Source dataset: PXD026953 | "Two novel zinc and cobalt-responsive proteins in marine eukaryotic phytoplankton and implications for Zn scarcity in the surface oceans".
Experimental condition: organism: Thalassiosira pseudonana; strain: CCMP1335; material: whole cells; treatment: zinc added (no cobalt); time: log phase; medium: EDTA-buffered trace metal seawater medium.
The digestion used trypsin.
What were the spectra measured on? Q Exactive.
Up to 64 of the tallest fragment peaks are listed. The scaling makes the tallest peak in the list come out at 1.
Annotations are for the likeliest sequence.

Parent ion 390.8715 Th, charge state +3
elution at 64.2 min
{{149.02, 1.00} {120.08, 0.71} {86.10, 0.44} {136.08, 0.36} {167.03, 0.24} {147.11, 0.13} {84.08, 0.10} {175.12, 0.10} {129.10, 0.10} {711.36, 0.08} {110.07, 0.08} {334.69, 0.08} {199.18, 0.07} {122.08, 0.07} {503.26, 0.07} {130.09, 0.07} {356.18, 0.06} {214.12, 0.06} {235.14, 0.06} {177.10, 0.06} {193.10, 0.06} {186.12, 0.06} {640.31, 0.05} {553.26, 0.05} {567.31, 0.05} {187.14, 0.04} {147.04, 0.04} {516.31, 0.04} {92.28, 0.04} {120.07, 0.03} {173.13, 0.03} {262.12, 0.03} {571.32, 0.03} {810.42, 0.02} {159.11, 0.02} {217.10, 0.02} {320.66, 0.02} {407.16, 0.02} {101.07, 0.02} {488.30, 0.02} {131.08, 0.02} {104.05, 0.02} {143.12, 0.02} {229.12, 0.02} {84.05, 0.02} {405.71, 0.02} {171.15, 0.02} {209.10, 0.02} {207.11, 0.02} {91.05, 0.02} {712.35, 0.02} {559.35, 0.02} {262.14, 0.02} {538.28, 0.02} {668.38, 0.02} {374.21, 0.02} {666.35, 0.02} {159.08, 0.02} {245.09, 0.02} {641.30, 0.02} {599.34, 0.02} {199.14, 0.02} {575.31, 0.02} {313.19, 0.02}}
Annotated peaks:
120.08 imm. F
175.12 y1
711.36 y6
110.07 imm. H
503.26 y4
356.18 y6 2+
640.31 y5
262.12 b2
810.42 y7
320.66 y5 2+
101.07 imm. Q
84.05 imm. E-H2O
405.71 y7 2+
374.21 y3
245.09 b2-NH3
313.19 int NVV
Peptide call: FNVVAHEAQR, firm, 99%
Mods: none
Elemental formula: C51H79N17O15
Error: -1.3 ppm
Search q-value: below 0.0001
Stretches of unproven order: F1-N2, A8-Q9